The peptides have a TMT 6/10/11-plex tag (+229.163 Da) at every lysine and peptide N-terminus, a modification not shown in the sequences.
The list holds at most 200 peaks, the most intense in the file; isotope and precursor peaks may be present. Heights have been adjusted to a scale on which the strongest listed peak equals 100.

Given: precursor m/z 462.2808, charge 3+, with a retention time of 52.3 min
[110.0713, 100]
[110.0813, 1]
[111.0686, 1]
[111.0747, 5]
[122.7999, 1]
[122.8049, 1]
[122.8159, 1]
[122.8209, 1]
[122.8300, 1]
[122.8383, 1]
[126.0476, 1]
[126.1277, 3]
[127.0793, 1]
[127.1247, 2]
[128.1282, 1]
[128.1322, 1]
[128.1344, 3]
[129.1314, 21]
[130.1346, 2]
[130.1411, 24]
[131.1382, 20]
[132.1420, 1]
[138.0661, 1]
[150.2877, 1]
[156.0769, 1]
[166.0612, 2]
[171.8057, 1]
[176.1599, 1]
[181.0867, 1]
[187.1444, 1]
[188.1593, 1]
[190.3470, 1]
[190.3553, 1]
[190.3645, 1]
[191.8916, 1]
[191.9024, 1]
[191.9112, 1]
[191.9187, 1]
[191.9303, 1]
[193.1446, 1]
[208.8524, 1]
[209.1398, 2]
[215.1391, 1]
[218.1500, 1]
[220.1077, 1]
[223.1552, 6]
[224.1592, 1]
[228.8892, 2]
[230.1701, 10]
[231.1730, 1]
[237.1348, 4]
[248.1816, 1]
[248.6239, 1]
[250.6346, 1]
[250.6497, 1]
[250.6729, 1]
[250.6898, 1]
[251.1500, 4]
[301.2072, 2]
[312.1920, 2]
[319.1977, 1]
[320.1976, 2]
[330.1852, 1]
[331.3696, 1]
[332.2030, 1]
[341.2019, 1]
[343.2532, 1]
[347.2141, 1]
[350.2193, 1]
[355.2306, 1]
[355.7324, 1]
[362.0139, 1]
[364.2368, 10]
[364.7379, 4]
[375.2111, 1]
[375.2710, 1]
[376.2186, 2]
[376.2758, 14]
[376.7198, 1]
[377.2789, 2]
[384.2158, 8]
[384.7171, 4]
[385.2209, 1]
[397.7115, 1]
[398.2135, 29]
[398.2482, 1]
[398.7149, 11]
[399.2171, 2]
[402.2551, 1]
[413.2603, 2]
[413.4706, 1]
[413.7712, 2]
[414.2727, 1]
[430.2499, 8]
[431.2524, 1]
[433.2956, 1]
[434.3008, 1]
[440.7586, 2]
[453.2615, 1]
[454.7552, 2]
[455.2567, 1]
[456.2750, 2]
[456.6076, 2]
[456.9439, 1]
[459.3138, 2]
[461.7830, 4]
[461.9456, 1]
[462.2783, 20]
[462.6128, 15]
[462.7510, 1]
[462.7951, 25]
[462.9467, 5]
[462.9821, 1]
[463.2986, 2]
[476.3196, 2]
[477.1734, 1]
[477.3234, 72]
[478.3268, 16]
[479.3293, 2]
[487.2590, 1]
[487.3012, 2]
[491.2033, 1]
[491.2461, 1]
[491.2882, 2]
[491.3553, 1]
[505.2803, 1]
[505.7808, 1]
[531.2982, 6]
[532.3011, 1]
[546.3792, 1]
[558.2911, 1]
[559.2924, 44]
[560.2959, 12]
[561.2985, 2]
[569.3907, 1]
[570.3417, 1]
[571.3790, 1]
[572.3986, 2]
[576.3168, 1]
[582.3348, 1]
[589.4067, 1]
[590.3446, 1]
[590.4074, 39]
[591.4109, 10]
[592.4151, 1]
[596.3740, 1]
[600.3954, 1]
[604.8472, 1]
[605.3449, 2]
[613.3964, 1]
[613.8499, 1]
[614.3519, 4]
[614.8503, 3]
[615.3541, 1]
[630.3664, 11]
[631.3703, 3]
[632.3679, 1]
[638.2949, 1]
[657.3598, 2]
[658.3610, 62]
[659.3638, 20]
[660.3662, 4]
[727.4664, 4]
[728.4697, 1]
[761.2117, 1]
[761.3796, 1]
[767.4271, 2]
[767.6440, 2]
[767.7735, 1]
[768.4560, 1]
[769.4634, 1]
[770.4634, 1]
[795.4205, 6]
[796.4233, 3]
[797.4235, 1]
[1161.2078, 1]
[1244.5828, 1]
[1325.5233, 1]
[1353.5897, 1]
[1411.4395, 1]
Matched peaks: imm. H = 110.0713, y2 = 477.3234, b4 = 658.3610, b3 = 559.2924, y3 = 590.4074, b5^2 = 398.2135, reporter = 130.1411, reporter = 129.1314, parent^3 = 462.2783, reporter = 131.1382, b4+i = 659.3638, y2+i = 478.3268, parent^3+i = 462.6128, y1 = 376.2758, b3+i = 560.2959, a4 = 630.3664, b5^2+i = 398.7149, y3+i = 591.4109, whole tag = 230.1701, y4^2 = 364.2368, b2 = 430.2499, internal HI-28 = 223.1552, b5 = 795.4205, a3 = 531.2982, parent^3+2i = 462.9467, imm. H+i = 111.0747, y4 = 727.4664, internal HI = 251.1500, internal VH = 237.1348, b4+2i = 660.3662, y4^2+i = 364.7379, b5+i = 796.4233, a4+i = 631.3703, reporter = 128.1344, reporter = 126.1277, y1+i = 377.2789, b1 = 301.2072, y3-18 = 572.3986, b6^2 = 454.7552, parent-18^3 = 456.2750, parent-18^3+i = 456.6076, b5^2+2i = 399.2171, y2+2i = 479.3293, y2-18 = 459.3138, b3+2i = 561.2985, reporter = 127.1247, internal VH-28 = 209.1398, a5 = 767.4271, reporter = 130.1346, y5^2 = 413.7712, b2+i = 431.2524, y4-18^2 = 355.2306, internal IT = 215.1391, y4+i = 728.4697, a3+i = 532.3011, b6^2+i = 455.2567, y5^2+i = 414.2727, b7^2 = 505.2803, a2 = 402.2551, b7^2+i = 505.7808, y6^3 = 319.1977, y3+2i = 592.4151, y4-18^2+i = 355.7324, parent-18^3+2i = 456.9439, whole tag+i = 231.1730, reporter = 128.1282, internal IT-28 = 187.1444, internal HI-28+i = 224.1592, internal VHI = 350.2193, b5+2i = 797.4235, a4+2i = 632.3679, reporter+i = 132.1420, reporter = 128.1322
Candidate: AEEVHITK
Est. probability: 99%
Modifications: only the fixed ones; Error: +5.6 ppm; Intensity explained: 83%; Bonds covered: 7 of 7; Order not shown by the fragments: none

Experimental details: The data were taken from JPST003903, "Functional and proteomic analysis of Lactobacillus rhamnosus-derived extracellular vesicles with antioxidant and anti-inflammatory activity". organism=Lacticaseibacillus rhamnosus. Vesicles lysed in 8 M urea, reduced with DTT, alkylated with iodoacetamide, trypsin digested, C18 desalted, TMT 6-plex labelled and pooled; nano-LC on PepMap C18 50 cm, 180 min gradient, Orbitrap Exploris 480. Experimental condition: strain: BS-Pro-8 (KCTC 15876BP); material: bacterial vesicles (extracellular vesicles and cell-derived vesicles, pooled); method: TMT 6-plex, nano-LC C18, Orbitrap Exploris 480; tmt channels: extracellular vesicles and cell-derived vesicles. Proteins were cut into peptides with trypsin. The fragmentation method was HCD.